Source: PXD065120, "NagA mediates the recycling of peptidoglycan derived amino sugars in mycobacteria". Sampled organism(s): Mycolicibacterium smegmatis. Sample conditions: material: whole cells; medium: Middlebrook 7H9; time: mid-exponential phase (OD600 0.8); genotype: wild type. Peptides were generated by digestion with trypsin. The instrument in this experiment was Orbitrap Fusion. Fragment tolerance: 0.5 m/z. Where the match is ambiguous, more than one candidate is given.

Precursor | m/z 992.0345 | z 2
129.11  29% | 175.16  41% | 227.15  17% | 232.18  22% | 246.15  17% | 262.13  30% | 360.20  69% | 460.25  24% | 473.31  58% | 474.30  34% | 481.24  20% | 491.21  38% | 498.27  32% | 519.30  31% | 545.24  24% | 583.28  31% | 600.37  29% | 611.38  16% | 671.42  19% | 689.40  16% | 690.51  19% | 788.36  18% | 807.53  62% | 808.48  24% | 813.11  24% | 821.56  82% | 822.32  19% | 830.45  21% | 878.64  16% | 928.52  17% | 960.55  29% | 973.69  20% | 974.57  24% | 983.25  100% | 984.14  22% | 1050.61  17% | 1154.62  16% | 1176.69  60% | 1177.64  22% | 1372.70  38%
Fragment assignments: 175.16 y1, 262.13 y2, 600.37 y5, 973.69 y9, 1372.70 y14, 821.56 y16²⁺, 227.15 b2, 498.27 b4, 611.38 b5, 481.24 b4-NH3, 690.51 b6-H2O, 983.25 prec-H2O²⁺
Match: LLDRLPSASGASSQPQLSR
Confidence: probable
Next best: none found
Molecular formula: C83H143N27O29
Calculated mass: 1982.0545 Da
Matched intensity: 36%
Bonds covered: 8 of 18
Source protein: Chaperone protein ClpB (clpB, I7G296)
Protein positions: 67-85
Neutral mass: 1982.054 Da
Residues whose order the peaks leave open: P6-G10, A11-Q14, P15-L17